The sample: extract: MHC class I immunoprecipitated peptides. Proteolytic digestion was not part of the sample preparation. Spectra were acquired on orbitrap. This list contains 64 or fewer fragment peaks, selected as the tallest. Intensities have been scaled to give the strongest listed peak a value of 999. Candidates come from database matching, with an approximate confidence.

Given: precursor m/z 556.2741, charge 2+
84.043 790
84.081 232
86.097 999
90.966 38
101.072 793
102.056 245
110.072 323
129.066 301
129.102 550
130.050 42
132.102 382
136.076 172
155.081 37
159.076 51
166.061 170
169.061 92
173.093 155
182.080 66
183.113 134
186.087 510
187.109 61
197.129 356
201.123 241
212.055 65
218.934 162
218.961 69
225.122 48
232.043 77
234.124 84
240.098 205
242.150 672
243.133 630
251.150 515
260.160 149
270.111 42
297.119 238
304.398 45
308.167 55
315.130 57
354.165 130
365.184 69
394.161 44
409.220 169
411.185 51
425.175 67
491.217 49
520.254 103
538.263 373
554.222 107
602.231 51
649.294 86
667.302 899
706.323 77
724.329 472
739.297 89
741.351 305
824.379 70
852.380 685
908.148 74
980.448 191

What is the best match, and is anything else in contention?
IHGTEEGQQI (prob. 99%)

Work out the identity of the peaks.
y1+ +I 132.102; y2+ +Q 260.160; b2+ +IH 251.150; b3+ +G 308.167; b4+ +T 409.220; b5+ +E 538.263; b6+ +E 667.302; b7+ +G 724.329; b8+ +Q 852.380; b9+ +Q 980.448; y2-H2O+ 242.150; y2-NH3+ 243.133; y9-NH3++ 491.217; b5-H2O+ 520.254; b6-H2O+ 649.294; b7-H2O+ 706.323; int GT 159.076; int GQ 186.087; int EGQ-H2O 297.119; int EGQ 315.130; int HGTE 425.175; immonium E-H2O 84.043; immonium L/I 86.097; immonium Q 101.072; immonium E 102.056; immonium H 110.072

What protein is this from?
Nuclear mitotic apparatus protein 1 (NUMA1, Q14980), residues 43 to 52.

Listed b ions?
b2, b3, b4, b5, b6, b7, b8 and b9.